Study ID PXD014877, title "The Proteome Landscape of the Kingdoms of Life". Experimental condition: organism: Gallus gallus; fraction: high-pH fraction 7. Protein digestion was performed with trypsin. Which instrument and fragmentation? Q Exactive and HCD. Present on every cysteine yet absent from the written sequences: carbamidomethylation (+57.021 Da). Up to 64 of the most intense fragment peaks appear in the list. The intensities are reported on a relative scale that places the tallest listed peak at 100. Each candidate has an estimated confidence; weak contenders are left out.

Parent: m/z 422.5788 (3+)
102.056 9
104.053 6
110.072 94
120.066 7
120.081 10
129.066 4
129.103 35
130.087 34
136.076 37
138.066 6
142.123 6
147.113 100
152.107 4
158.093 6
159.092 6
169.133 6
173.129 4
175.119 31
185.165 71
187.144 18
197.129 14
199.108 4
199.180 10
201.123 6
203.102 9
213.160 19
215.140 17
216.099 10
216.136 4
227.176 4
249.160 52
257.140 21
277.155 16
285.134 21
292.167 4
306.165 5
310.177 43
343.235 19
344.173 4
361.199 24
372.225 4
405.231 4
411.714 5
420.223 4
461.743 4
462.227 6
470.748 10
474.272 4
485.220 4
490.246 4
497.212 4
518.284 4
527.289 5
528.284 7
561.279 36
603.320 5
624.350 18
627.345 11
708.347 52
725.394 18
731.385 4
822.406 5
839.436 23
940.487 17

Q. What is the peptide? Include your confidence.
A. VILTNTGSHPVK [secure]

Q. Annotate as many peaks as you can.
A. 110.072 = immonium H | 129.103 = y1-H2O | 130.087 = y1-NH3 | 147.113 = y1 | 169.133 = internal-PV-CO | 185.165 = a2 | 187.144 = internal-LT-CO | 197.129 = internal-PV | 199.180 = internal-IL-CO | 213.160 = b2 | 215.140 = internal-LT | 216.099 = internal-TN | 227.176 = internal-IL | 343.235 = y3 | 411.714 = y8-NH3++ | 420.223 = y8++ | 461.743 = y9-H2O++ | 470.748 = y9++ | 518.284 = y10-H2O++ | 527.289 = y10++ | 624.350 = y6 | 725.394 = y7 | 822.406 = y8-NH3 | 839.436 = y8 | 940.487 = y9

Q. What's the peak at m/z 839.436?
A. m/z 839.436 corresponds to y8, i.e. the last 8 residues (NTGSHPVK), charge 1+.

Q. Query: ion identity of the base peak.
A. Peak m/z 147.113 -> y1: the last residue (K), charge 1+.